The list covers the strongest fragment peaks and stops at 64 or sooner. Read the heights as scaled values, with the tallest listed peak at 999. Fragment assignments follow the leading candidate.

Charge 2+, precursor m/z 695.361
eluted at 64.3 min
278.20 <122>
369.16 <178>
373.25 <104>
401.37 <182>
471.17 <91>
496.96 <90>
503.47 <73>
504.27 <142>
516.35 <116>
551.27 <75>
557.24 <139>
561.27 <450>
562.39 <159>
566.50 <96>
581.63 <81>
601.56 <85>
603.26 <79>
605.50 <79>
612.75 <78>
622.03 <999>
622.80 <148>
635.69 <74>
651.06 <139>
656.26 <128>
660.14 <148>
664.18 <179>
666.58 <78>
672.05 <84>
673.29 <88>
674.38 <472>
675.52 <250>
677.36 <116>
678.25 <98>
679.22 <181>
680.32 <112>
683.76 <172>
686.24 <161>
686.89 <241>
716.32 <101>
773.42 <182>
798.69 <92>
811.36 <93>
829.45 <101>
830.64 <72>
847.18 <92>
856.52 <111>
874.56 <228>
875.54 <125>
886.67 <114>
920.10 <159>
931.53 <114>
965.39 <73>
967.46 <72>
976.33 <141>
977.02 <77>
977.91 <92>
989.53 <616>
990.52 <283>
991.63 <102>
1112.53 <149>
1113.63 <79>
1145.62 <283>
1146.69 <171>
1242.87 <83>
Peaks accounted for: 278.20 (y(2)); 373.25 (a(4)); 401.37 (b(4)); 504.27 (y(4)); 516.35 (b(5)); 561.27 (y(5)); 562.39 (y(5) 13C); 612.75 (y(12)-H2O++); 622.03 (y(12)++); 674.38 (y(6)); 675.52 (y(6) 13C); 686.24 (parent-H2O++); 716.32 (b(7)); 773.42 (y(7)); 811.36 (b(8)-H2O); 829.45 (b(8)); 856.52 (y(8)-H2O); 874.56 (y(8)); 875.54 (y(8) 13C); 965.39 (b(10)-H2O); 989.53 (y(9)); 990.52 (y(9) 13C); 1112.53 (b(11)); 1113.63 (b(11) 13C); 1145.62 (y(11)); 1146.69 (y(11) 13C)
Ranking: {"FPGVDTVLGPEMK": "almost certain, 99%"}
Modifications: none | Formula: C63H100N14O19S | Share of listed intensity explained: 58% | Residues the ladder does not order: G3-V4, P10-E11, M12-K13

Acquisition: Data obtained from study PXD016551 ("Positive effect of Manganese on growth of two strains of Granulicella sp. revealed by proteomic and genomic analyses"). The sample under study is from Granulicella sp. Cleaved with trypsin. The instrument in this experiment was LTQ Orbitrap Velos; ions were fragmented by CID. Fragment m/z values are accurate only to about 0.5.